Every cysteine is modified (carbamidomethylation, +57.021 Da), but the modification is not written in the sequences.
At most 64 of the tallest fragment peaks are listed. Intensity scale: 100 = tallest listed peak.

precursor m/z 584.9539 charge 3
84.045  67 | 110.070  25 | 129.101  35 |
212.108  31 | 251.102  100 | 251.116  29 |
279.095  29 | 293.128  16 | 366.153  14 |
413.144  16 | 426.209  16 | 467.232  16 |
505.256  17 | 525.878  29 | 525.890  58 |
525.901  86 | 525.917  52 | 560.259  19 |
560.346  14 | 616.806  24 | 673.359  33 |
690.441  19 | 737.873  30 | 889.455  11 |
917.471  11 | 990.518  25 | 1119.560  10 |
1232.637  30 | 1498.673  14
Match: DYEILETTHEVFEK
How sure: strong
Elemental formula: C79H117N17O28 | Error: +8.2 ppm | Backbone bonds with an ion: 5 of 13 | Source protein: Aspartate-semialdehyde dehydrogenase (asd, Q9ZK28) | Observed mass: 1751.840 Da
Identified fragments:
84.045	imm(E-H2O)
110.070	imm(H)
129.101	y(1)-H2O
251.102	a(2)
279.095	b(2)
505.256	y(4)-NH3
560.259	y(9)^2+
616.806	y(10)^2+
673.359	y(11)^2+
737.873	y(12)^2+
889.455	y(7)
1232.637	y(10)

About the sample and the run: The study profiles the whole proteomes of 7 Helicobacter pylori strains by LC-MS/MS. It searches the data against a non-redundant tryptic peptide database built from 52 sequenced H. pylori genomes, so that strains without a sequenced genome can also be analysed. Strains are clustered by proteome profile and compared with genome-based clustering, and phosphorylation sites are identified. Recorded for this sample: organism: Helicobacter pylori. Peptides were generated by digestion with trypsin.